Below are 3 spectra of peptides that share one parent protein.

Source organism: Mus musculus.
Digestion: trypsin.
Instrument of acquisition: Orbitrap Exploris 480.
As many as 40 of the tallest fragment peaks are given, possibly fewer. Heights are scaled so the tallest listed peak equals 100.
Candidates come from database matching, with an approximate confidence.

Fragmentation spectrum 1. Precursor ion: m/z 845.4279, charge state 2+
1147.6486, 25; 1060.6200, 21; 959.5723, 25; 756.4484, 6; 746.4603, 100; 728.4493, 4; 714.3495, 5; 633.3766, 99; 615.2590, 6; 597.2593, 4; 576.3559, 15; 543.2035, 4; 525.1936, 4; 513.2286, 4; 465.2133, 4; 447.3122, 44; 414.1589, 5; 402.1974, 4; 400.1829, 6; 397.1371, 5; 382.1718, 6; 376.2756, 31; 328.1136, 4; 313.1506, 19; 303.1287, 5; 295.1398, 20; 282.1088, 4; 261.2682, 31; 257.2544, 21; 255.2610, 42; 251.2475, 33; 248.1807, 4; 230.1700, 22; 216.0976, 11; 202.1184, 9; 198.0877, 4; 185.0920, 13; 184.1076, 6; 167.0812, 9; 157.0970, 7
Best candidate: DDPSQSTNVLGEAK[+229.1629], probability 0.99
Assignments:
1147.6486, 25 = y9; 1060.6200, 21 = y8; 959.5723, 25 = y7; 756.4484, 6 = unassigned; 746.4603, 100 = y5; 728.4493, 4 = y5-H2O; 714.3495, 5 = unassigned; 633.3766, 99 = y4; 615.2590, 6 = unassigned; 597.2593, 4 = unassigned; 576.3559, 15 = y3; 543.2035, 4 = b5; 525.1936, 4 = b5-H2O; 513.2286, 4 = unassigned; 465.2133, 4 = unassigned; 447.3122, 44 = y2; 414.1589, 5 = unassigned; 402.1974, 4 = internal STNV; 400.1829, 6 = internal PSQS; 397.1371, 5 = b4-H2O; 382.1718, 6 = unassigned; 376.2756, 31 = y1; 328.1136, 4 = b3; 313.1506, 19 = internal PSQ; 303.1287, 5 = internal SQS; 295.1398, 20 = internal PSQ-H2O; 282.1088, 4 = unassigned; 261.2682, 31 = unassigned; 257.2544, 21 = unassigned; 255.2610, 42 = unassigned; 251.2475, 33 = unassigned; 248.1807, 4 = unassigned; 230.1700, 22 = cleaved tag; 216.0976, 11 = internal SQ; 202.1184, 9 = unassigned; 198.0877, 4 = internal SQ-H2O; 185.0920, 13 = internal PS; 184.1076, 6 = unassigned; 167.0812, 9 = internal PS-H2O; 157.0970, 7 = internal PS-CO

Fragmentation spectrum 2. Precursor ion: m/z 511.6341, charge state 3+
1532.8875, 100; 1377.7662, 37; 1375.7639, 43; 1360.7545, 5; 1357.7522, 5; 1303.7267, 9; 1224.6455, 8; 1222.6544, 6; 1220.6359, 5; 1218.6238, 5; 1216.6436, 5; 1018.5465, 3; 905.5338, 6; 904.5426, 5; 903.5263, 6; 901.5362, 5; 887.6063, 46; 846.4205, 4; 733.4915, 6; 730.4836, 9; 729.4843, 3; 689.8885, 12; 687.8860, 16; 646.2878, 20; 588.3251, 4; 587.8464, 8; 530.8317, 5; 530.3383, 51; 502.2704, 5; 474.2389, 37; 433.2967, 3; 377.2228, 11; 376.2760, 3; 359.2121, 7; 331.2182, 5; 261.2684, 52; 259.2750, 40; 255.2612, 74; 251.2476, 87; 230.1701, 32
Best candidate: [+229.1629]-EDGN[+0.9840]K[+229.1629]PGK[+229.1629], probability 0.98
Assignments:
1532.8875, 100 = precursor; 1377.7662, 37 = unassigned; 1375.7639, 43 = unassigned; 1360.7545, 5 = unassigned; 1357.7522, 5 = unassigned; 1303.7267, 9 = unassigned; 1224.6455, 8 = unassigned; 1222.6544, 6 = unassigned; 1220.6359, 5 = unassigned; 1218.6238, 5 = unassigned; 1216.6436, 5 = unassigned; 1018.5465, 3 = unassigned; 905.5338, 6 = unassigned; 904.5426, 5 = unassigned; 903.5263, 6 = unassigned; 901.5362, 5 = unassigned; 887.6063, 46 = y4; 846.4205, 4 = unassigned; 733.4915, 6 = unassigned; 730.4836, 9 = unassigned; 729.4843, 3 = unassigned; 689.8885, 12 = unassigned; 687.8860, 16 = unassigned; 646.2878, 20 = b4; 588.3251, 4 = unassigned; 587.8464, 8 = y7^2+; 530.8317, 5 = unassigned; 530.3383, 51 = unassigned; 502.2704, 5 = unassigned; 474.2389, 37 = b2; 433.2967, 3 = y2; 377.2228, 11 = unassigned; 376.2760, 3 = y1; 359.2121, 7 = b1; 331.2182, 5 = a1; 261.2684, 52 = unassigned; 259.2750, 40 = unassigned; 255.2612, 74 = unassigned; 251.2476, 87 = unassigned; 230.1701, 32 = cleaved tag

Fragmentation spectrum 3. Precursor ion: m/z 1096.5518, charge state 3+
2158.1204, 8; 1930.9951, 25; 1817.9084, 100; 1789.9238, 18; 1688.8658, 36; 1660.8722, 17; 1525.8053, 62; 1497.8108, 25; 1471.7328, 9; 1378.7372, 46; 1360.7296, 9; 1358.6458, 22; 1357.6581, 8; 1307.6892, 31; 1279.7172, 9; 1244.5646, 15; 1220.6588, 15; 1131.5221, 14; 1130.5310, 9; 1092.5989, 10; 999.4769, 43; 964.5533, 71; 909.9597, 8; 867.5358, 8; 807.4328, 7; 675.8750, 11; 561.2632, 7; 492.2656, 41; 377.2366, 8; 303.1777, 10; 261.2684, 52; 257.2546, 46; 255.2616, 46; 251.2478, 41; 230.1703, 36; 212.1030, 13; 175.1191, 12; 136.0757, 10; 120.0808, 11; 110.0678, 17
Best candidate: [+229.1629]-FN[+0.9840]K[+229.1629]DQQSAFYEILNMPNLNEEQR, probability 0.99
Assignments:
2158.1204, 8 = b14; 1930.9951, 25 = b12; 1817.9084, 100 = b11; 1789.9238, 18 = a11; 1688.8658, 36 = b10; 1660.8722, 17 = a10; 1525.8053, 62 = b9; 1497.8108, 25 = a9; 1471.7328, 9 = unassigned; 1378.7372, 46 = b8; 1360.7296, 9 = b8-H2O; 1358.6458, 22 = unassigned; 1357.6581, 8 = y11; 1307.6892, 31 = b7; 1279.7172, 9 = unassigned; 1244.5646, 15 = y10; 1220.6588, 15 = b6; 1131.5221, 14 = unassigned; 1130.5310, 9 = y9; 1092.5989, 10 = b5; 999.4769, 43 = y8; 964.5533, 71 = b4; 909.9597, 8 = unassigned; 867.5358, 8 = unassigned; 807.4328, 7 = unassigned; 675.8750, 11 = unassigned; 561.2632, 7 = y4; 492.2656, 41 = b2; 377.2366, 8 = b1; 303.1777, 10 = y2; 261.2684, 52 = unassigned; 257.2546, 46 = unassigned; 255.2616, 46 = unassigned; 251.2478, 41 = unassigned; 230.1703, 36 = cleaved tag; 212.1030, 13 = internal PN; 175.1191, 12 = y1; 136.0757, 10 = imm(Y); 120.0808, 11 = imm(F); 110.0678, 17 = unassigned

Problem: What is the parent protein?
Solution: Immunoglobulin G-binding protein A (spa, P38507, Staphylococcus aureus).

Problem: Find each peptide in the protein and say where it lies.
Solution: FNKDQQSAFYEILNMPNLNEEQR (100-122), DDPSQSTNVLGEAK (131-144), EDGNKPGK (337-344).

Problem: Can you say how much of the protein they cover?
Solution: Together they cover 45 out of 508 residues (9%).